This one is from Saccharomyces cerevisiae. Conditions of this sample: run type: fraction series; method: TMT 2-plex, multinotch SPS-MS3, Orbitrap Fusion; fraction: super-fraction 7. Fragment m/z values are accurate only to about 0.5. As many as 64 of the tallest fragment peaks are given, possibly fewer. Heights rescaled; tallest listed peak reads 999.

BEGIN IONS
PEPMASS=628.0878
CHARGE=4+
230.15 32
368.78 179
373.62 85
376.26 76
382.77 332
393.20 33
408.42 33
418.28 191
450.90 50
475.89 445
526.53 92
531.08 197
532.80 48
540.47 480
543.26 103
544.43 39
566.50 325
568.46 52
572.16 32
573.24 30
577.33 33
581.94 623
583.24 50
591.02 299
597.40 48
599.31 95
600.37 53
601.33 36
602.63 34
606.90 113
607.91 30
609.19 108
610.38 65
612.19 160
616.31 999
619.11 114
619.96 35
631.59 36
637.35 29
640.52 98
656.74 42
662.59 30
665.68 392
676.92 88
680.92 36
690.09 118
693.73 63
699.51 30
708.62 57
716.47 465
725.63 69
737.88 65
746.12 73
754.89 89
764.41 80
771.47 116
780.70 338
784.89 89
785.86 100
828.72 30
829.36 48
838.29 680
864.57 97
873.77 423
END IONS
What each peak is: 543.26 = y5 | 531.08 = y7++ +C(cam)K(tmt) | 566.50 = y8++ +A | 616.31 = y9++ +V | 665.68 = y10++ +V | 780.70 = y12++ +ET | 838.29 = y13++ +D | 873.77 = y14++ +A | 393.20 = b1 +(tmt)-Y | 764.41 = b4 +FSH | 382.77 = b4++ | 418.28 = b5++ +A | 475.89 = b6++ +D | 591.02 = b8++ +ET | 640.52 = b9++ +V | 690.09 = b10++ +V | 606.90 = y9-H2O++ | 771.47 = y12-H2O++ | 864.57 = y14-H2O++ | 609.19 = b3-H2O | 599.31 = a3 | 540.47 = b7++ or b2 | 544.43 = y5 isotope
Peptide call: (tmt)-YFSHADETVVAC(cam)K(tmt)PITGR (secure, 99%)
Molecular formula: C106[13C]8H179N27[15N]2O32S
Calculated monoisotopic mass: 2508.3201 Da
Precursor error: +0.8 ppm
Cleavages seen: 9 of 17
Protein match: tRNA pseudouridine(31) synthase (PUS6, P53294)
Location: 266-283
Organism: Saccharomyces cerevisiae
Measured neutral mass: 2508.322 Da
Order not fixed by the main ion series: F2-H4, E7-T8, C12-K13, P14-R18